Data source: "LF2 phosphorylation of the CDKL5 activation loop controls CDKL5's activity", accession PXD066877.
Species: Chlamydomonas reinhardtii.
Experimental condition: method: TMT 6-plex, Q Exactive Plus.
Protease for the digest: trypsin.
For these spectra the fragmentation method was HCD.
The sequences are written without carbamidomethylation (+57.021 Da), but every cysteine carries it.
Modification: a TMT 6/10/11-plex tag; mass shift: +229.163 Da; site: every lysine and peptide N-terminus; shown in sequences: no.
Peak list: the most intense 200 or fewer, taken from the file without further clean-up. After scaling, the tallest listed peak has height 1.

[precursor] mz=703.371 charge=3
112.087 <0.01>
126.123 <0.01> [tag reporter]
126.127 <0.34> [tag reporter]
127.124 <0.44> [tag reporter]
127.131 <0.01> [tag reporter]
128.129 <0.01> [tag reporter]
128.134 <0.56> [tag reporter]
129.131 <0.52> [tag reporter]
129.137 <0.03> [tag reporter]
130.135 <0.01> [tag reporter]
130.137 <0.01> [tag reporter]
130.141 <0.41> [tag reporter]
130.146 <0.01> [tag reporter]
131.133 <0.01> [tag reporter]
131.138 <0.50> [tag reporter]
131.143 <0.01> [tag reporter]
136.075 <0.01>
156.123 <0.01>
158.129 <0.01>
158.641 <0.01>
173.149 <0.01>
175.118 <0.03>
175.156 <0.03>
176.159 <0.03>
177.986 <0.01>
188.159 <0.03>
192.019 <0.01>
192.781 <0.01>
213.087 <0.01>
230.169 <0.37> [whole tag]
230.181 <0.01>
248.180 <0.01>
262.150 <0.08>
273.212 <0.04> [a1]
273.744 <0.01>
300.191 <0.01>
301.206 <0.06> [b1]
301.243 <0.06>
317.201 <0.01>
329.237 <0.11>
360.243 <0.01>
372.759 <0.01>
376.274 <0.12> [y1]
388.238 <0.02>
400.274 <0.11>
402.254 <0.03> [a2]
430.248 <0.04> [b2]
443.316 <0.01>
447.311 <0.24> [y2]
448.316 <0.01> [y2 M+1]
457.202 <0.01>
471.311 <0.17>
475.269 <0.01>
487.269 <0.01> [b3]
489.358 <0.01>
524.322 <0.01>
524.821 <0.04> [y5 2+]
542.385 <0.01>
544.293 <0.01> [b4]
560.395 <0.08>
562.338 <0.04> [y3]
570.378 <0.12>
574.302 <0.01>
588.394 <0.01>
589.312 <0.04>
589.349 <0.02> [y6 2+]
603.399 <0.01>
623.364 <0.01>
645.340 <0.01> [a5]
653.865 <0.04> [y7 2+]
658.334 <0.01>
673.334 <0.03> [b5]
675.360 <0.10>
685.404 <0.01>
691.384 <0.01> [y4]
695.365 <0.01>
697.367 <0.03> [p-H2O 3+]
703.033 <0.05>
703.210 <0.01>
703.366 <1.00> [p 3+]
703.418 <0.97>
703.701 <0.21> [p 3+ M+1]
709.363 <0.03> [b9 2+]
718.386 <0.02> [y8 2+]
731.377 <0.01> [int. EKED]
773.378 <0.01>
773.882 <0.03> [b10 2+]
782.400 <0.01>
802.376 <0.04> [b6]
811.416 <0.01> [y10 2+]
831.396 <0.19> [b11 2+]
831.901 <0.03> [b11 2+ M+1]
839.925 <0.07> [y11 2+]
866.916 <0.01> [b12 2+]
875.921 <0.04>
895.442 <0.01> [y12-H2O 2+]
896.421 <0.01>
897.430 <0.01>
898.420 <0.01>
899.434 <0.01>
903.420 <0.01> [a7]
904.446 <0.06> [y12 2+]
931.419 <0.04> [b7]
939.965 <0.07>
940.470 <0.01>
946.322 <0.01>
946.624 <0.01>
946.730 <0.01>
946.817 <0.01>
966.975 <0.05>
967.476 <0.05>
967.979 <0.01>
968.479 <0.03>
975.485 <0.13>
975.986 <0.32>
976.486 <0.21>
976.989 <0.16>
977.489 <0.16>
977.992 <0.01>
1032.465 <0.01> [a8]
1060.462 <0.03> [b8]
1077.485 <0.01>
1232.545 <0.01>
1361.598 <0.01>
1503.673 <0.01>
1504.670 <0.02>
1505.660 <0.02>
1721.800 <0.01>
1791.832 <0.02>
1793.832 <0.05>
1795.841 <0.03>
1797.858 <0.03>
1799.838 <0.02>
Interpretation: AEGGEEEEKEDAK (0.99)
Mods: only the fixed ones; Monoisotopic mass: 2107.0889 Da; Cleavages seen: 12 of 12; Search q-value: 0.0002; Protein match: Uncharacterized protein (CHLRE_15g639100v5, A0A2K3CWR1); Stretches of unproven order: none